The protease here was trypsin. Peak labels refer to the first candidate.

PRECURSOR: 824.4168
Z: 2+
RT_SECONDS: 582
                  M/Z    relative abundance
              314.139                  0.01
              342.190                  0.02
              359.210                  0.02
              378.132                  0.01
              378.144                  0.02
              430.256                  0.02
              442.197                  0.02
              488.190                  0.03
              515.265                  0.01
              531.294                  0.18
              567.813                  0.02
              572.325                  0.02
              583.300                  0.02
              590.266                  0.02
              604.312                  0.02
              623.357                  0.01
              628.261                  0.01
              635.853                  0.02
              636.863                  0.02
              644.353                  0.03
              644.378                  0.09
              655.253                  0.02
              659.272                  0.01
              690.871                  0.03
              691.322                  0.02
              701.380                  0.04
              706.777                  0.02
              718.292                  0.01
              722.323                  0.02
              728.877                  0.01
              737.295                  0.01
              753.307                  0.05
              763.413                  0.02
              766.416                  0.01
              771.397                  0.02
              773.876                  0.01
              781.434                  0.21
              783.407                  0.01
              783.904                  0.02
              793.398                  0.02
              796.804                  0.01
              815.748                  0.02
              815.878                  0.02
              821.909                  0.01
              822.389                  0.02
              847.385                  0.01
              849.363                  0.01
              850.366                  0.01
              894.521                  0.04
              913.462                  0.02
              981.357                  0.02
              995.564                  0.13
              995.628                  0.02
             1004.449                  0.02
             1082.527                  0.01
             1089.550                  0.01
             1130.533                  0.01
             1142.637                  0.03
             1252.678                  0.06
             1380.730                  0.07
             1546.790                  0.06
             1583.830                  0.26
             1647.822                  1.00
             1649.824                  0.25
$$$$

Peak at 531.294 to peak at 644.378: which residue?
The separation is 113.084, consistent with leucine or isoleucine (L/I) at residue mass 113.084.

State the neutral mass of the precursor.
M = (m/z − 1.00728) × 2 = 1646.819 Da.

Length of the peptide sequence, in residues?
Number of residues: 14.

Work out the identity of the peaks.
y3 +SPR	359.210
y5 +TA	531.294
y6 +I	644.378
y7 +H	781.434
y8 +I	894.521
y9 +T	995.564
y10 +F	1142.637
y11²⁺ +Q	635.853
y13 +M(ox)E	1546.790
y13²⁺	773.876
b3 +TM(ox)E	378.132
b8	1004.449
y7-H2O	763.413
y11-H2O	1252.678
b3-CH4SO	314.139
b4-CH4SO	442.197
b4-H2O	488.190
b6-NH3	737.295
b7-NH3	850.366
precursor	1647.822

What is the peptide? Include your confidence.
TM(ox)EQFTIHITASPR
Confidence: 0.99
Other candidates: none close

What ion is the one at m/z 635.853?
Assignment for m/z 635.853: y11²⁺, i.e. the last 11 residues (QFTIHITASPR), charge 2+.

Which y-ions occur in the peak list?
y3, y5, y6, y7, y8, y9, y10, y11 and y13.

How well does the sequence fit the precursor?
The calculated m/z is 824.4116, so the error is +6.3 ppm.

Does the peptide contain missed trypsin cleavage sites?
No missed cleavages.